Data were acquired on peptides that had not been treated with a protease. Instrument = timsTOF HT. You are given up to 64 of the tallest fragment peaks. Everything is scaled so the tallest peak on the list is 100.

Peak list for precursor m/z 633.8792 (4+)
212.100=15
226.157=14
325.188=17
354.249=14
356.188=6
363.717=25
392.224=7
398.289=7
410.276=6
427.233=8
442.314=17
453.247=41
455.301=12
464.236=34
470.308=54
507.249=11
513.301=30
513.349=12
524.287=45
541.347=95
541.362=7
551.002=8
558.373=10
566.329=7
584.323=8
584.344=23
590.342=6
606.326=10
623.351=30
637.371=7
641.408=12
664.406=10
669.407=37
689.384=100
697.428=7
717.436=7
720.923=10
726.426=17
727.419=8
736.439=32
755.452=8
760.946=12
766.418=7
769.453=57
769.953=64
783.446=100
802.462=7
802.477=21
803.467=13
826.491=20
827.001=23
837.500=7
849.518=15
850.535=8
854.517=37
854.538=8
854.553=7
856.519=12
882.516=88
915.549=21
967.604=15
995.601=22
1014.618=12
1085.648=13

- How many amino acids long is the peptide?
  Length: 24 residues.

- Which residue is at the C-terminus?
  S, that is, serine.

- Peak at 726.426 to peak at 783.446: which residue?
  A difference of 57.020 is observed; it matches glycine (G), residue mass 57.021.

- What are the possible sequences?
  #1 RVTIAQGGVLPNIQAVLLPKKTES: secure, 99%

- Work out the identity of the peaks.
  226.16 -> internal PK, 325.19 -> internal LPN, 354.25 -> internal PKK, 363.72 -> b_7++, 392.22 -> b_8++, 427.23 -> internal NIQA, 442.31 -> a_4, 453.25 -> internal PNIQ, 455.30 -> internal PKKT, 464.24 -> y_4, 470.31 -> b_4, 513.30 -> y_14+++, 513.35 -> a_5, 541.35 -> b_5, 551.00 -> y_15+++, 584.34 -> internal PKKTE, 623.35 -> internal PNIQAV, 641.41 -> a_6, 669.41 -> b_6, 689.38 -> y_6, 720.92 -> y_13++, 726.43 -> b_7, 755.45 -> a_8, 760.95 -> y_14-NH3++, 766.42 -> b_8-NH3, 769.45 -> y_14++, 769.95 -> y_14++ M+1, 783.45 -> b_8, 802.46 -> y_7, 854.52 -> a_9, 882.52 -> b_9, 915.55 -> y_8, 967.60 -> a_10, 995.60 -> b_10, 1014.62 -> y_9, 1085.65 -> y_10

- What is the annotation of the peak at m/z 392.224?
  m/z 392.224 is labelled b_8++, which refers to the first 8 residues (RVTIAQGG), charge 2+.